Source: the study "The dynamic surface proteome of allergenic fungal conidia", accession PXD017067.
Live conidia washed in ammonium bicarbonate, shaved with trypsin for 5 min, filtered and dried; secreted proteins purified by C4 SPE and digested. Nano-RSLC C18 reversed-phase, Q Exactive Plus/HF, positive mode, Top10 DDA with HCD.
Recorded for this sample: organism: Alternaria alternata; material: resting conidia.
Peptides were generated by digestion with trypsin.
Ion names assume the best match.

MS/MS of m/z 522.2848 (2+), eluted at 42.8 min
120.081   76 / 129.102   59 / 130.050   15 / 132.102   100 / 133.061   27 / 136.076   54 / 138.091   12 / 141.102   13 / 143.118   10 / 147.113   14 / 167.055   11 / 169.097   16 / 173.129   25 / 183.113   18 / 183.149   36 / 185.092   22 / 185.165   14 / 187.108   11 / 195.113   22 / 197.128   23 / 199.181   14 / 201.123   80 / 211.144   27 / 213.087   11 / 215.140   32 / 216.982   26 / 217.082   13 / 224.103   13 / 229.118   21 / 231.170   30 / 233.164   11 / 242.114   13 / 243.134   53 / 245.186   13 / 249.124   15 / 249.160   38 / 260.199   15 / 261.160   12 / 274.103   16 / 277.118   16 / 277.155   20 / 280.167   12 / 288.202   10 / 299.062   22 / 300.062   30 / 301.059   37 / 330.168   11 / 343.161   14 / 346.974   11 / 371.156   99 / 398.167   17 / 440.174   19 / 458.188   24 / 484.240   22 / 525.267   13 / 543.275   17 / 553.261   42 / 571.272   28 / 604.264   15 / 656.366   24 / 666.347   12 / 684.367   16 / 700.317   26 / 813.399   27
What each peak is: 132.102: y1, 183.149: a2, 211.144: b2, 224.103: PSG-H2O internal, 231.170: y2, 242.114: PSG internal, 274.103: SGE internal, 280.167: b3-H2O, 330.168: ESI internal, 371.156: PSGE internal, 458.188: PSGES internal, 484.240: b5, 543.275: a6, 553.261: b6-H2O, 571.272: b6, 666.347: b7-H2O, 813.399: b8
Suggested sequence: LPSGESIEVL (prob. 99%)
PTMs: none
Molecular formula: C46H78N10O17
Precursor error: +0.4 ppm
Matched intensity: 33%
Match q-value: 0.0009
Measured neutral mass: 1042.555 Da